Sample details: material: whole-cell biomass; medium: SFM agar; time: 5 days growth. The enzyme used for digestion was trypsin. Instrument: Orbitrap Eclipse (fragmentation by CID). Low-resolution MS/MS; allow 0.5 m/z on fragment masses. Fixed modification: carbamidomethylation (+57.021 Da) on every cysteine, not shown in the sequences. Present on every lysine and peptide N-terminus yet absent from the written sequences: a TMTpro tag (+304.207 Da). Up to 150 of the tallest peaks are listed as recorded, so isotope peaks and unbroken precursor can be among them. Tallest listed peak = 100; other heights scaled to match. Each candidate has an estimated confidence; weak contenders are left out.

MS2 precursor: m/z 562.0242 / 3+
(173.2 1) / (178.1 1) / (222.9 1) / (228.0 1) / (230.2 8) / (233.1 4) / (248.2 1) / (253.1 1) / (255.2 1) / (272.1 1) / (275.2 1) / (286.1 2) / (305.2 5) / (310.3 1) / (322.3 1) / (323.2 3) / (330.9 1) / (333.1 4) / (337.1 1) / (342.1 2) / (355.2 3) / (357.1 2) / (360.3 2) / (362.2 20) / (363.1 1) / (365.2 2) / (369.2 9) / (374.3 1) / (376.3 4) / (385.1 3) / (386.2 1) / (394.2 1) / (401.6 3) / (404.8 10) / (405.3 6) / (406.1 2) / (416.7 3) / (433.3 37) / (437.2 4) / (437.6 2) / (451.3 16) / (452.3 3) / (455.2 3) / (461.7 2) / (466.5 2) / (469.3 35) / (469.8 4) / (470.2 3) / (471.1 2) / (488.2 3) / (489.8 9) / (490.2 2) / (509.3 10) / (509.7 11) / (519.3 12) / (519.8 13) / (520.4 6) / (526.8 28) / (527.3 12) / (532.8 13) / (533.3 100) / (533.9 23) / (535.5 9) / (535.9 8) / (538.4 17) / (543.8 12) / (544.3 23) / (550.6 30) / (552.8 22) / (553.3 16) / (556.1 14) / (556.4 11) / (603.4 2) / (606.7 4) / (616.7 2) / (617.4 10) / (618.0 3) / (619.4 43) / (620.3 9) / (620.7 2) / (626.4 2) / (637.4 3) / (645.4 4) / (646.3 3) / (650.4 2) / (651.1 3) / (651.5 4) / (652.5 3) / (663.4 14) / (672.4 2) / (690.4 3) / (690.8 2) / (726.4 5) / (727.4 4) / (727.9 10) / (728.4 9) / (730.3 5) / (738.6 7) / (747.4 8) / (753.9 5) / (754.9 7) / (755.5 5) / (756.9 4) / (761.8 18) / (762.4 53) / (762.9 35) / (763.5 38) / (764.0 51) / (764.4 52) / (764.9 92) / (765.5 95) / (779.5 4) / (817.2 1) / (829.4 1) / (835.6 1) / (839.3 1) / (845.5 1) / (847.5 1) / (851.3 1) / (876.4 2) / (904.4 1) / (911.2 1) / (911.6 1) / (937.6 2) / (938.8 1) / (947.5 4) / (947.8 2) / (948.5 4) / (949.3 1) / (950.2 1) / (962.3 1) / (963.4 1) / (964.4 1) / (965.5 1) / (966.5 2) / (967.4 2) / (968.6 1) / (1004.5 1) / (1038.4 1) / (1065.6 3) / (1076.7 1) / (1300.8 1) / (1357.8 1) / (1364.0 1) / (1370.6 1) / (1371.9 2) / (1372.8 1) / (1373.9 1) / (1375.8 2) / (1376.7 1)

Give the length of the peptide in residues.
Residues: 7.

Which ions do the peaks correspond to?
369.2  b1^2+
404.8  b2^2+
433.3  y1-18
451.3  y1
452.3  y1 13C
469.3  b3^2+
533.3  b4^2+
556.1  p-18^3+
617.4  b6^2+
619.4  y3
620.3  y3 13C
747.4  y4
937.6  b3
947.5  y6
1065.6  b4

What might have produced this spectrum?
1. KAEQPAK (firm)

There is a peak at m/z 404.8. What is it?
m/z 404.8 is b2^2+: the first 2 residues (KA), charge 2+.

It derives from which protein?
Thymidylate kinase (tmk, A0A291QD58), residues 903 to 909.

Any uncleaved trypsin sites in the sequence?
1, after K1.

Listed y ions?
y1, y3, y4 and y6.